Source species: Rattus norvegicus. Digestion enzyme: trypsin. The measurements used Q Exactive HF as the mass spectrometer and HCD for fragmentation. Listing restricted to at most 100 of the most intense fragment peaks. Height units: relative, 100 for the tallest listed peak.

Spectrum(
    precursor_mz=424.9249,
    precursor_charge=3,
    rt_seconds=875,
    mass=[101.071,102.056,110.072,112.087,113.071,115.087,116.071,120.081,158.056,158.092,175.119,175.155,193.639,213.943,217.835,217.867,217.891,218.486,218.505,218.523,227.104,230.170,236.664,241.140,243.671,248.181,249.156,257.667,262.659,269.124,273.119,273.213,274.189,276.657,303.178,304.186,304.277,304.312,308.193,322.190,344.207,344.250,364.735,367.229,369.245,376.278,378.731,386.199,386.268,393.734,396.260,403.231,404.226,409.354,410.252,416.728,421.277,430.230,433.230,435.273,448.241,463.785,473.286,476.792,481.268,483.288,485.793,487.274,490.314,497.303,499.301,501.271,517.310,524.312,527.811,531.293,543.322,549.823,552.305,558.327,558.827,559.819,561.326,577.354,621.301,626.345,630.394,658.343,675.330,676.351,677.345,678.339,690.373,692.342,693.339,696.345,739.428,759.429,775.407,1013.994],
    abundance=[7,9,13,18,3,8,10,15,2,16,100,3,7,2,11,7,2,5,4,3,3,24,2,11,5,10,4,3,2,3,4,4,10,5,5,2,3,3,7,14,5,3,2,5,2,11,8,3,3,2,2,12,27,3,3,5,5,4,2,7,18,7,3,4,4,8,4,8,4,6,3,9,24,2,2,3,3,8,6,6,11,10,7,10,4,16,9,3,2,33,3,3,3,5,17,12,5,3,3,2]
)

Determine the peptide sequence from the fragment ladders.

The neutral mass is 1271.753 Da for the 3+ precursor at m/z 424.9249.

The y series goes from the C-terminus, and its starting value is water plus a proton (19.018):
y1 175.119: +156.101 = R
y2 303.178: +128.059 = Q
y3 404.226: +101.048 = T
y4 517.310: +113.084 = L/I
y5 630.394: +113.084 = L/I
y6 759.429: +129.035 = E
End of the y ladder to MH+: 513.33 = a gap that may be Q + R, after taking off the terminal +229.16 (this step gives no order)

These singly charged ions give only part of the sequence: <gap 513.33>ELLTQR. Mass does not tell L from I, so L stands for either.

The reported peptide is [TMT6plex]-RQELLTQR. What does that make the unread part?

[TMT6plex]-RQ accounts for the 513.33 gap (calc. 513.323).
Whole peptide: calculated 1271.751 Da, measured 1271.753.

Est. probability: 99%
Fragment matches:
ion	m/z
Imm-Q	101.071
Imm-E	102.056
Imm-R-NH3	112.087
y1-NH3	158.092
y1	175.119
b1(2+)	193.639
whole tag	230.170
b2-NH3(2+)	249.156
b2(2+)	257.667
y2	303.178
b3(2+)	322.190
b4(2+)	378.731
b1	386.268
y3	404.226
b5(2+)	435.273
b6-H2O(2+)	476.792
b6(2+)	485.793
b2-NH3	497.303
y4-H2O	499.301
y4	517.310
b7(2+)	549.823
b3-NH3	626.345
y5	630.394
b4-NH3	739.428
y6	759.429